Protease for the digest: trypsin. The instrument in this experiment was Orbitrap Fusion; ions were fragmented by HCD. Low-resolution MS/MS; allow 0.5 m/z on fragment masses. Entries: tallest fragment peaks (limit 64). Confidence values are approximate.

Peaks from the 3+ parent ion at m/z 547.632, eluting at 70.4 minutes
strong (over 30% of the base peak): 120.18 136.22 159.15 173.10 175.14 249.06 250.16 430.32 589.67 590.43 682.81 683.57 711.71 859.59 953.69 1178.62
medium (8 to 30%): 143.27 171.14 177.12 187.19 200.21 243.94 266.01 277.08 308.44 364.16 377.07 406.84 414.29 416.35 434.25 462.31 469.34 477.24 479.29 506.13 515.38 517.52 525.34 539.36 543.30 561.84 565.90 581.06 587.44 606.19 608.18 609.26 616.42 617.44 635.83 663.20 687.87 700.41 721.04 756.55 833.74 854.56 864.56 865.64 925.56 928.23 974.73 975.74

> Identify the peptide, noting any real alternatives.
1. IYSVGFDGWTVIKR | 99%

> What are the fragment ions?
120.18 -> immonium F | 136.22 -> immonium Y | 159.15 -> immonium W | 175.14 -> y1 | 249.06 -> a2 | 277.08 -> b2 | 364.16 -> b3 | 416.35 -> y3 | 430.32 -> y7++ | 515.38 -> y4 | 589.67 -> y10++ | 616.42 -> y5 | 682.81 -> y12++ | 859.59 -> y7 | 974.73 -> y8 | 1178.62 -> y10

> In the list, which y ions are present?
y1, y3, y4, y5, y7, y8, y10 and y12.

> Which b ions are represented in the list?
b2 and b3.

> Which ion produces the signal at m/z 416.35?
You are looking at y3 at m/z 416.35, which corresponds to the last 3 residues (IKR), charge 1+.